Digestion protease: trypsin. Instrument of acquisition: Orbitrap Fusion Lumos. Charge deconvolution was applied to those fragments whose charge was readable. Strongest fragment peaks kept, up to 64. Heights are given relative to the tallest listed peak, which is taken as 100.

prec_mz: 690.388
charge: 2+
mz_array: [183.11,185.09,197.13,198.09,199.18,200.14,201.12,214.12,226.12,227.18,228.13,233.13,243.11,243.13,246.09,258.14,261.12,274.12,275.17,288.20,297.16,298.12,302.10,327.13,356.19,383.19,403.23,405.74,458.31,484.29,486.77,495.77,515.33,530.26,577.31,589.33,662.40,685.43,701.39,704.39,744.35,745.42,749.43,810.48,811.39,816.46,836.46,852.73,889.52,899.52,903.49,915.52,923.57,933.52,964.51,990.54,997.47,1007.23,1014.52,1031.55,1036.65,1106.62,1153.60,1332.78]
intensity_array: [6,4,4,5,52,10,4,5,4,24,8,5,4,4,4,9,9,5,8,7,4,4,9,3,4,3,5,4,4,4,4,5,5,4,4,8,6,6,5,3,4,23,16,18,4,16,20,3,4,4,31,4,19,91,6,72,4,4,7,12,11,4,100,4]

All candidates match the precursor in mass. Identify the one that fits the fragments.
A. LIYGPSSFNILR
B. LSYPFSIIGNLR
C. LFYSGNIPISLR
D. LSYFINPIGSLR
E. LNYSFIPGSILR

Candidate A, LIYGPSSFNILR.

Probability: 0.99
Ions assigned: 288.20 is y2 +LR, 515.33 is y4 +NI, 662.40 is y5 +F, 749.43 is y6 +S, 836.46 is y7 +S, 933.52 is y8 +P, 990.54 is y9 +G, 495.77 is y9(2+), 1153.60 is y10 +Y, 577.31 is y10(2+), 227.18 is b2 +LI, 486.77 is y9-H2O(2+), 199.18 is a2, 185.09 is int. PS, 200.14 is int. NI-CO, 228.13 is int. NI